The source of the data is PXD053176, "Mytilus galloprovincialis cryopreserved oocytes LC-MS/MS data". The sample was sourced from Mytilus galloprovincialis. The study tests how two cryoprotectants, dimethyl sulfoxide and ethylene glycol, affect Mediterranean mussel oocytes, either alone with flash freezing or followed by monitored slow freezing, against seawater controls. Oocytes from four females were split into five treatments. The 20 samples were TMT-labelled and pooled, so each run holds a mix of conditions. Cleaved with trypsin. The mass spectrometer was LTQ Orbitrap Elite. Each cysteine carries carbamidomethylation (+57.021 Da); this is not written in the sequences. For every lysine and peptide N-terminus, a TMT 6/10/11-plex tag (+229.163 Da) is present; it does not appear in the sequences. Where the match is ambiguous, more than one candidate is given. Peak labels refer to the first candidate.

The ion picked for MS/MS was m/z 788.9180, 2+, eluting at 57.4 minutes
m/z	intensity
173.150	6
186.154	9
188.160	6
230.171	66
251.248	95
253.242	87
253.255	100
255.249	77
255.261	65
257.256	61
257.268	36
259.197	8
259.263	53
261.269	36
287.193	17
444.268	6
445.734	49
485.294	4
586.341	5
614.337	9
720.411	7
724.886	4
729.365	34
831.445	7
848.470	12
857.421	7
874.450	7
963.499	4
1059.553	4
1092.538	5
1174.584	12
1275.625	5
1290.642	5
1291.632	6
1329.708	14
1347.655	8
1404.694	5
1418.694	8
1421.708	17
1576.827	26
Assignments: cleaved tag (230.171), a1 (259.197), b1 (287.193), b3 (485.294), a4 (586.341), b4 (614.337), y4 (720.411), b5 (729.365), y5-NH3 (831.445), y5 (848.470), b6 (857.421), y6 (963.499), y7 (1092.538), y9 (1290.642), b8 (1329.708), precursor (1576.827)
Rank 1: GPTEDQKDTQ, probability 90%
Mods: only the fixed ones; Theoretical neutral mass: 1575.8146 Da; Explained intensity: 23%; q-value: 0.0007; From protein: Neural proliferation differentiation and control protein (MGAL_10B066520, A0A8B6E120); Residues: 213-222; Measured neutral mass: 1575.821 Da; Residues whose order the peaks leave open: P2-T3, K7-D8, T9-Q10